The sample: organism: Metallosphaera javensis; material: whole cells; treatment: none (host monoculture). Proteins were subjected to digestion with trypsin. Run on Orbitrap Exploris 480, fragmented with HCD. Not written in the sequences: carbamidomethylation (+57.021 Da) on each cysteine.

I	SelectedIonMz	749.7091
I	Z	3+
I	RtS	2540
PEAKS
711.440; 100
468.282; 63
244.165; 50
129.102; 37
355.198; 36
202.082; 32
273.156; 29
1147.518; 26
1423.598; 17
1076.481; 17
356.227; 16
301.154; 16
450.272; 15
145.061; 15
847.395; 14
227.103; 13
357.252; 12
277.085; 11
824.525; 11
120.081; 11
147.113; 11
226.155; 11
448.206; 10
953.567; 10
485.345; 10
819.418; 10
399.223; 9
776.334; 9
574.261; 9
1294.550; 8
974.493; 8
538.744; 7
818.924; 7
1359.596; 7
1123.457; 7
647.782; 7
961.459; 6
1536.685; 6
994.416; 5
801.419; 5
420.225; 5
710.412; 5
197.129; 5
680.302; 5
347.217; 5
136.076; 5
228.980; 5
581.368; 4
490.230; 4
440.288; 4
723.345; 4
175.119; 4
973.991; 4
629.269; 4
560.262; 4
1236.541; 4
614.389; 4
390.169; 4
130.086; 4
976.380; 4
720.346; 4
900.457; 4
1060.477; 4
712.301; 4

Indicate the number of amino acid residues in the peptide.
Residue count: 20.

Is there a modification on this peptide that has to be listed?
Yes, it carries oxidation on M12.

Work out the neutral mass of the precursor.
2246.105 Da, the result of (m/z minus 1.00728) times 3.

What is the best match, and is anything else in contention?
SGGVFYHVNDAM[+15.9949]EIPEKLPK
Probability correct: 0.99

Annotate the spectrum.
[(711.440, "y6"), (468.282, "y8-H2O²⁺"), (244.165, "y2"), (129.102, "y1-H2O"), (355.198, "int PEK"), (202.082, "b3"), (273.156, "a4"), (1147.518, "b11"), (1423.598, "b13"), (1076.481, "b10"), (356.227, "y6²⁺"), (301.154, "b4"), (145.061, "b2"), (227.103, "int PE"), (357.252, "y3"), (277.085, "int M[+15.9949]E"), (824.525, "y7"), (120.081, "imm F"), (147.113, "y1"), (226.155, "y2-H2O"), (953.567, "y8"), (485.345, "y4"), (574.261, "b11²⁺"), (1294.550, "b12"), (974.493, "y16²⁺+i"), (538.744, "b10²⁺"), (818.924, "y14²⁺"), (1359.596, "b13-CH4SO"), (647.782, "b12²⁺"), (961.459, "b9"), (1536.685, "b14"), (347.217, "y6-H2O²⁺"), (136.076, "imm Y"), (973.991, "y16²⁺"), (614.389, "y5"), (390.169, "int M[+15.9949]EI"), (130.086, "y1-NH3"), (900.457, "y15²⁺"), (712.301, "b13²⁺")]

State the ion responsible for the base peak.
m/z 711.440 is y6: the last 6 residues (PEKLPK), charge 1+.

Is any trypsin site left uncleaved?
No cut occurred after K17, so the count is 1.

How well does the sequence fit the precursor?
The error is +0.6 ppm, given a calculated m/z of 749.7087.

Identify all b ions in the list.
b2, b3, b4, b9, b10, b11, b12, b13 and b14.